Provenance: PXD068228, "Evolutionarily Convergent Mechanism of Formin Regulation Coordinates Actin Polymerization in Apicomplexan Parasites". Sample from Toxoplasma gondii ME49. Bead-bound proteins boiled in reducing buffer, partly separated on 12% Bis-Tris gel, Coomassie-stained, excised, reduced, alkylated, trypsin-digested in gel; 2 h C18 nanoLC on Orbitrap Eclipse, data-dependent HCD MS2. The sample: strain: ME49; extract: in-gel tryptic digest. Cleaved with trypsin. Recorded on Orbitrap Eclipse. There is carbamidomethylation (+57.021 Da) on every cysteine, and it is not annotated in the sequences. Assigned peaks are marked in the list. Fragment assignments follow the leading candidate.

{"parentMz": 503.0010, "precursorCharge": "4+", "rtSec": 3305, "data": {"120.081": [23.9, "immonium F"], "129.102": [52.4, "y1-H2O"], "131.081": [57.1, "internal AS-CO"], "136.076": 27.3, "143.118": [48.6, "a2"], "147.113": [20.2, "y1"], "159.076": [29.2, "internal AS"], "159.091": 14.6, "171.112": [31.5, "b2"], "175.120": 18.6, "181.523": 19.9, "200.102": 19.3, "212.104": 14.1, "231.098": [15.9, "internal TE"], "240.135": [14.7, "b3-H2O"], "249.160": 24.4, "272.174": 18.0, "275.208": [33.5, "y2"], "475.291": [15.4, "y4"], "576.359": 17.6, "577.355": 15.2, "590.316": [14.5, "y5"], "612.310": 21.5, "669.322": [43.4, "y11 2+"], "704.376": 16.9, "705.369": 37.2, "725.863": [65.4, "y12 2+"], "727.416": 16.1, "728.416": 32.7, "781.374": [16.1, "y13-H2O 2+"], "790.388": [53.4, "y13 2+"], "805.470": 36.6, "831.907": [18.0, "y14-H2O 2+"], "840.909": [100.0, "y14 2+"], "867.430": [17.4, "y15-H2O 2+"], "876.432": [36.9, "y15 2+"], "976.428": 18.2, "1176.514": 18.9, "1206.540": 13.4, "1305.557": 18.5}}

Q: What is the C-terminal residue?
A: Lysine (K).

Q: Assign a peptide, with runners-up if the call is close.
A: VASATEIFRDDVDDAEKK, probability 99%